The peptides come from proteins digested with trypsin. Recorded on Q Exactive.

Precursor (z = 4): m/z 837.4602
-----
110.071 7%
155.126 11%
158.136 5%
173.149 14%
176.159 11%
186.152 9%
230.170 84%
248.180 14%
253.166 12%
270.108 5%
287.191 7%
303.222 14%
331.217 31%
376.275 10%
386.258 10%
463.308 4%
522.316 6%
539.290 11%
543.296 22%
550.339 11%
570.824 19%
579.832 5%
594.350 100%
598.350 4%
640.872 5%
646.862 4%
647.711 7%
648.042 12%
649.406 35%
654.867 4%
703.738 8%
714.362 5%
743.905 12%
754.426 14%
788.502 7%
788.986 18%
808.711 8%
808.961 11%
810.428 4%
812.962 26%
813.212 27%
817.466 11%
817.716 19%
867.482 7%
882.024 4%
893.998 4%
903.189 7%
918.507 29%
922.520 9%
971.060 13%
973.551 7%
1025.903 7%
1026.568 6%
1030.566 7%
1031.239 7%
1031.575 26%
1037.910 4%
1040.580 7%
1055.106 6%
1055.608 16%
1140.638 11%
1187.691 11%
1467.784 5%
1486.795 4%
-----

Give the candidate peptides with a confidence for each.
(tmt)-TPDGNK(tmt)S(ph)PAPK(tmt)PSDLRPGDVSSK(tmt), probability 0.99

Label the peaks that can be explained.
376.275,y1
463.308,y2
550.339,y3
649.406,y4
918.507,y7
1187.691,y9
594.350,y9²⁺
1486.795,y12
743.905,y12²⁺
971.060,y14²⁺
647.711,y14³⁺
1055.106,y16²⁺
703.738,y16³⁺
331.217,b1
543.296,b3
714.362,b5
1140.638,b7-H3PO4
570.824,b7-H3PO4²⁺
654.867,b9-H3PO4²⁺
882.024,b11-H3PO4²⁺
1031.575,b14-H3PO4²⁺
303.222,a1
812.962,parent-H3PO4⁴⁺
270.108,internal PDG
754.426,internal PK(tmt)PSD
230.170,intact tag
648.042,y14³⁺ M+1
813.212,parent-H3PO4⁴⁺ M+1

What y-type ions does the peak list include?
y1, y2, y3, y4, y7, y9, y12, y14 and y16.